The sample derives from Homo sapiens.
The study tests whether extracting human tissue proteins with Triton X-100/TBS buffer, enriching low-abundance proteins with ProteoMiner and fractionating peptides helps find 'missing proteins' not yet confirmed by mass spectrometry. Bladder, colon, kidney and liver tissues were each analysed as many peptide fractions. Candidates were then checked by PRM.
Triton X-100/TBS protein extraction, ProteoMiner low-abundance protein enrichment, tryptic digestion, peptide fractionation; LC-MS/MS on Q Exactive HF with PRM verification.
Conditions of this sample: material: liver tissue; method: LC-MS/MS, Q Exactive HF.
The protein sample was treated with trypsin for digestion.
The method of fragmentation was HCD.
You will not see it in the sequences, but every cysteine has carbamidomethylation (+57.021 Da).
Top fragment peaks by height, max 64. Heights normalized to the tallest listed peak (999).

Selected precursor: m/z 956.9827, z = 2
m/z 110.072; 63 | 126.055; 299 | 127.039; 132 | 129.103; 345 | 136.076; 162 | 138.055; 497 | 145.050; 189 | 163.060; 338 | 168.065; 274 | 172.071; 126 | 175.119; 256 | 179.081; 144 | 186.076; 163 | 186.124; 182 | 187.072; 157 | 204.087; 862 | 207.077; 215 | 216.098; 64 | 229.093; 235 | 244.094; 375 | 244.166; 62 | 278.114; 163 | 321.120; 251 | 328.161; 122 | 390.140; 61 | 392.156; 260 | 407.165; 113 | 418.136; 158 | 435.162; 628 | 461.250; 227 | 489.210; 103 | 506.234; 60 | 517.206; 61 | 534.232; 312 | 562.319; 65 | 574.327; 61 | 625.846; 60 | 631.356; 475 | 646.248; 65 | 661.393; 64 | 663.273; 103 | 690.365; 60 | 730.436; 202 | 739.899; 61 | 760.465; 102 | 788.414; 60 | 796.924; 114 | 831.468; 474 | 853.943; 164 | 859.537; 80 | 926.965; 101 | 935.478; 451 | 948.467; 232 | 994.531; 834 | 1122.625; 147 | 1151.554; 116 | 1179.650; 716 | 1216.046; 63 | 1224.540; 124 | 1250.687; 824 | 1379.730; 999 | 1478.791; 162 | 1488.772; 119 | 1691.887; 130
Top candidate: (carb)-YNNVEAGKYTVGLGQTR
Match confidence: 0.99
Formula: C82H129N25O28 | Calculated monoisotopic mass: 1911.9439 Da | Bond coverage: 13 of 16 | Organism: Homo sapiens | Order not shown by the fragments: T10-V11, G14-T16
Peak annotations:
m/z 136.076: immonium Y
m/z 175.119: y(1)
m/z 179.081: a(1)
m/z 186.124: int GK
m/z 207.077: b(1)
m/z 229.093: int NN
m/z 321.120: b(2)
m/z 328.161: int NNV
m/z 407.165: a(3)
m/z 418.136: b(3)-NH3
m/z 435.162: b(3)
m/z 461.250: y(4)
m/z 506.234: a(4)
m/z 517.206: b(4)-NH3
m/z 534.232: b(4)
m/z 574.327: y(5)
m/z 625.846: y(12)(2+)
m/z 631.356: y(6)
m/z 646.248: b(5)-NH3
m/z 663.273: b(5)
m/z 690.365: y(13)(2+)
m/z 739.899: y(14)(2+)
m/z 788.414: y(15)-NH3(2+)
m/z 796.924: y(15)(2+)
m/z 831.468: y(8)
m/z 853.943: y(16)(2+)
m/z 948.467: p-NH3(2+)
m/z 994.531: y(9)
m/z 1122.625: y(10)
m/z 1179.650: y(11)
m/z 1250.687: y(12)
m/z 1379.730: y(13)
m/z 1478.791: y(14)